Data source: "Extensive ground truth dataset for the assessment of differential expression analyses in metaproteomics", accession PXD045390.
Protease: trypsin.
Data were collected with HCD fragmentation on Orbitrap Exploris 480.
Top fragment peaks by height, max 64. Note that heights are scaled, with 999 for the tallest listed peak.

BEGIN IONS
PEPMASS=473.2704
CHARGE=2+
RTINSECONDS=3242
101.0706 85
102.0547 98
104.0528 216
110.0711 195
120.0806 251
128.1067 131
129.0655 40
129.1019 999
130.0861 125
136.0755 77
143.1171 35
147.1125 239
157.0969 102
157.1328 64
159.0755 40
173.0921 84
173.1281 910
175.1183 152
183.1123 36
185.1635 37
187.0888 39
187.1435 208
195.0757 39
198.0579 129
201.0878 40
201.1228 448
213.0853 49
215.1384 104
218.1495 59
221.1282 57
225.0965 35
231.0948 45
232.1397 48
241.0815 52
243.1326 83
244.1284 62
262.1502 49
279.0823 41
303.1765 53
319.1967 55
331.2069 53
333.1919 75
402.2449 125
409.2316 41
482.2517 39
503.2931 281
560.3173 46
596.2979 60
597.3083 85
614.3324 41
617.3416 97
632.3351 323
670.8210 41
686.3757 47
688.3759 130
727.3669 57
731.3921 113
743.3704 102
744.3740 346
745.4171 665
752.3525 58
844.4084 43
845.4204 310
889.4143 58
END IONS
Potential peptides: {"TVIETVAGR": 0.70, "TVLEREAK": 0.30}
More than one peptide fits the precursor and some of the fragments.
Precursor neutral mass: 944.526 Da
Peak annotations under the best match:
173.1281 a2
745.4171 y7
201.1228 b2
632.3351 y6
503.2931 y5
175.1183 y1
402.2449 y4
102.0547 imm. E
303.1765 y3
232.1397 y2
183.1123 b2-H2O